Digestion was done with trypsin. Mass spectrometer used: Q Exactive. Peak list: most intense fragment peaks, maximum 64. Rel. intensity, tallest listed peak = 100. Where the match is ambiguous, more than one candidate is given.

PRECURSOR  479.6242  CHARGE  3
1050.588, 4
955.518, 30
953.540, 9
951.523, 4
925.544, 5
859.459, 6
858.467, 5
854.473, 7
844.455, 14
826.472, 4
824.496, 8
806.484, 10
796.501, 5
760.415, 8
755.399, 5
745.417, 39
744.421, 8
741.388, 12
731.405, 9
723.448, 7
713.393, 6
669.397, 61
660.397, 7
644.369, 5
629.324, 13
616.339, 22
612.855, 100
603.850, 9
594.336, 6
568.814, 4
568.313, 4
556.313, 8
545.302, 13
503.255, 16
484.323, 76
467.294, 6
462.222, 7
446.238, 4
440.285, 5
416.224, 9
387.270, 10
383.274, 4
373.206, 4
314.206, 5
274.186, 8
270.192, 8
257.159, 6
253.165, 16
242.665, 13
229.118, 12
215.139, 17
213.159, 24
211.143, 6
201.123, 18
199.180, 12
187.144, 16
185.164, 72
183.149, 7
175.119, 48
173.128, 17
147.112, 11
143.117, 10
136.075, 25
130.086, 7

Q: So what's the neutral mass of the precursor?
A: That works out to 1435.851 Da: (m/z − 1.00728) × 3.

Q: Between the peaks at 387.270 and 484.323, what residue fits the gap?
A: They sit 97.053 apart, and that matches proline (P) (residue mass 97.053).

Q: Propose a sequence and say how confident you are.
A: VLLRPSGTEPLVR
Probability correct: 99%
Next best: -

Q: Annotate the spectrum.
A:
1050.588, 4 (b10)
955.518, 30 (y9)
953.540, 9 (b9)
951.523, 4 (?)
925.544, 5 (a9)
859.459, 6 (?)
858.467, 5 (y8)
854.473, 7 (?)
844.455, 14 (?)
826.472, 4 (?)
824.496, 8 (b8)
806.484, 10 (b8-18)
796.501, 5 (a8)
760.415, 8 (?)
755.399, 5 (?)
745.417, 39 (?)
744.421, 8 (?)
741.388, 12 (?)
731.405, 9 (?)
723.448, 7 (b7)
713.393, 6 (?)
669.397, 61 (y12^2+)
660.397, 7 (y12-18^2+)
644.369, 5 (?)
629.324, 13 (?)
616.339, 22 (?)
612.855, 100 (y11^2+)
603.850, 9 (y11-18^2+)
594.336, 6 (?)
568.814, 4 (?)
568.313, 4 (?)
556.313, 8 (y10^2+)
545.302, 13 (?)
503.255, 16 (?)
484.323, 76 (y4)
467.294, 6 (y4-17)
462.222, 7 (?)
446.238, 4 (?)
440.285, 5 (?)
416.224, 9 (?)
387.270, 10 (y3)
383.274, 4 (LLR internal)
373.206, 4 (?)
314.206, 5 (?)
274.186, 8 (y2)
270.192, 8 (LR internal)
257.159, 6 (y2-17)
253.165, 16 (?)
242.665, 13 (y4^2+)
229.118, 12 (?)
215.139, 17 (?)
213.159, 24 (b2)
211.143, 6 (PL internal)
201.123, 18 (?)
199.180, 12 (?)
187.144, 16 (?)
185.164, 72 (a2)
183.149, 7 (PL-28 internal)
175.119, 48 (y1)
173.128, 17 (?)
147.112, 11 (?)
143.117, 10 (?)
136.075, 25 (?)
130.086, 7 (?)

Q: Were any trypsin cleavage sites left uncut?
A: Zero missed sites.